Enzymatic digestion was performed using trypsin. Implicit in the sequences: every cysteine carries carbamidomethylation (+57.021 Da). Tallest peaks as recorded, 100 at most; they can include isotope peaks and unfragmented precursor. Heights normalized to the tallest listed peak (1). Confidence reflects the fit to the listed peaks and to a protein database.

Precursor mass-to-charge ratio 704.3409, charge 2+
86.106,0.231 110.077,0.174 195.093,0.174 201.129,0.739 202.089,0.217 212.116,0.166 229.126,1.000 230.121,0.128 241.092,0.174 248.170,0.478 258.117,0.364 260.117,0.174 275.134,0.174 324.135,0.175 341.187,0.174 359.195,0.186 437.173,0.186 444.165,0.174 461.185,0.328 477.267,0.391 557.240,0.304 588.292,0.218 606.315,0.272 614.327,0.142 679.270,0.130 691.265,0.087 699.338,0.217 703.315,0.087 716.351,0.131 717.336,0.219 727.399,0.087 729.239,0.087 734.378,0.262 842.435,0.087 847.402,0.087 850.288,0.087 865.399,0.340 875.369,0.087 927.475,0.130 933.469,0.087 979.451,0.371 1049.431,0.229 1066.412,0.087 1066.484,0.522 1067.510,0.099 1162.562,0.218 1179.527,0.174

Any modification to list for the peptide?
No modifications to list.

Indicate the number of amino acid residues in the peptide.
The peptide has 12 residues.

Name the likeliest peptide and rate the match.
VELSNMQETQTK (99%)

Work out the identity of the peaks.
359.195 = y3-NH3, 461.185 = internal SNMQ, 477.267 = y4, 588.292 = y5-H2O, 606.315 = y5, 716.351 = y6-H2O, 717.336 = y6-NH3, 734.378 = y6, 847.402 = y7-H2O, 865.399 = y7, 979.451 = y8, 1066.484 = y9, 1162.562 = y10-NH3

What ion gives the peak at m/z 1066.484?
m/z 1066.484, ion y9, the last 9 residues (SNMQETQTK), charge 1+.